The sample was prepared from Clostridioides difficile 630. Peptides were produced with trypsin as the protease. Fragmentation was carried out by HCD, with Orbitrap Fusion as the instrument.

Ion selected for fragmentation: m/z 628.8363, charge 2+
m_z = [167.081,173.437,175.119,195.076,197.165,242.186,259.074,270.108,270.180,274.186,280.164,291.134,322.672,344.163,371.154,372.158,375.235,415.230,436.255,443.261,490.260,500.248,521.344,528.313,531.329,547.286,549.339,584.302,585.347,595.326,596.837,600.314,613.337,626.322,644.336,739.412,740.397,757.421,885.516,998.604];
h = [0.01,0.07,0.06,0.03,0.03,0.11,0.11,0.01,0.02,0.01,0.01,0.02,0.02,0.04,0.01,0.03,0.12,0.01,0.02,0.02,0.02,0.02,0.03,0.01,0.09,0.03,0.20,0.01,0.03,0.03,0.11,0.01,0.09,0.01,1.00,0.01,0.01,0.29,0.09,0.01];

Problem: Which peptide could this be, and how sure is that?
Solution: {"(-17.03)-QM(+15.99)IKLPGDTVR": 0.99}

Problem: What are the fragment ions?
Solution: 175.119: y1 +R | 274.186: y2 +V | 375.235: y3 +T | 490.260: y4 +D | 547.286: y5 +G | 644.336: y6 +P | 322.672: y6^2 | 757.421: y7 +L | 885.516: y8 +K | 443.261: y8^2 | 998.604: y9 +I | 259.074: b2 +(-17.03)-QM(+15.99) | 372.158: b3 +I | 613.337: b5 +KL | 626.322: y6-H2O | 739.412: y7-H2O | 740.397: y7-NH3 | 195.076: b2-CH4SO | 436.255: b4-CH4SO | 549.339: b5-CH4SO | 595.326: b5-H2O | 344.163: a3 | 585.347: a5 | 596.837: p-CH4SO^2 | 242.186: internal IK | 270.108: internal PGD | 371.154: internal PGDT